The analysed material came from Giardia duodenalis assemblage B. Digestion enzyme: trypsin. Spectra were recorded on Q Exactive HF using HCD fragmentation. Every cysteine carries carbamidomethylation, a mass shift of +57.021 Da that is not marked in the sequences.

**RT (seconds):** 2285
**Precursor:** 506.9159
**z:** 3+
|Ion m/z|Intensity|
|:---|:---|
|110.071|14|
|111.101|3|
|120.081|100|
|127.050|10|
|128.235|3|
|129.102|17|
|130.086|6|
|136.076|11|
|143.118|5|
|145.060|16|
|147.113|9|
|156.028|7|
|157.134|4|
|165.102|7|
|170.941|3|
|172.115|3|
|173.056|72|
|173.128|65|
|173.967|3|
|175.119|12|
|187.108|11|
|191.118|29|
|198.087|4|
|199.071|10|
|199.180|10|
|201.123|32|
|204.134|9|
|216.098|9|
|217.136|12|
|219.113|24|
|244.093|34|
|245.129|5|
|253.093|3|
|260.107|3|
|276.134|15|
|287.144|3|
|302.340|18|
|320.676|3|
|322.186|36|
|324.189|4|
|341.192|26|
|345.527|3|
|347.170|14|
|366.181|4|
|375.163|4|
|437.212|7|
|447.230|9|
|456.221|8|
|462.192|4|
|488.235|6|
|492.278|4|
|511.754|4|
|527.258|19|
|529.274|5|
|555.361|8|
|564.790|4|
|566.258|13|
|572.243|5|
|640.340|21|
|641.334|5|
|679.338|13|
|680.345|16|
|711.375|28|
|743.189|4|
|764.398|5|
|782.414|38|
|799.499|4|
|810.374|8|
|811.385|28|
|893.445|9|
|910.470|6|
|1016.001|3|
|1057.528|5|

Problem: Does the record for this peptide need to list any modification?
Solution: No, there is none to report.

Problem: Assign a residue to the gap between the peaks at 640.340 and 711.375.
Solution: The residue mass of alanine (A) is 71.037, which matches the gap of 71.035.

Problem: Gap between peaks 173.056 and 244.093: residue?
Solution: The residue matching the gap of 71.037 is alanine (A), residue mass 71.037.

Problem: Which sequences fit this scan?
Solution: DGAFAFQAALADHGK
Match confidence: confident, 99%

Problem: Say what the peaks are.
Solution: 110.071 immonium H, 120.081 immonium F, 129.102 y1-H2O, 130.086 y1-NH3, 145.060 a2, 147.113 y1, 173.056 b2, 187.108 y2-NH3, 191.118 AF-CO internal, 204.134 y2, 216.098 a3, 219.113 AF internal, 244.093 b3, 253.093 DH internal, 276.134 FQ internal, 320.676 y6 2+, 341.192 y3, 347.170 AFQ internal, 366.181 FAF internal, 447.230 y9-NH3 2+, 456.221 y4, 462.192 b5, 527.258 y5, 529.274 y10 2+, 564.790 y11 2+, 640.340 y6, 711.375 y7, 764.398 y8-H2O, 782.414 y8, 893.445 y9-NH3, 910.470 y9, 1057.528 y10
Probable co-eluting peptide: SLMIEDFR (2+), giving 175.119 y1, 201.123 b2, 322.186 y2, 437.212 y3, 566.258 y4, 679.338 y5, 810.374 y6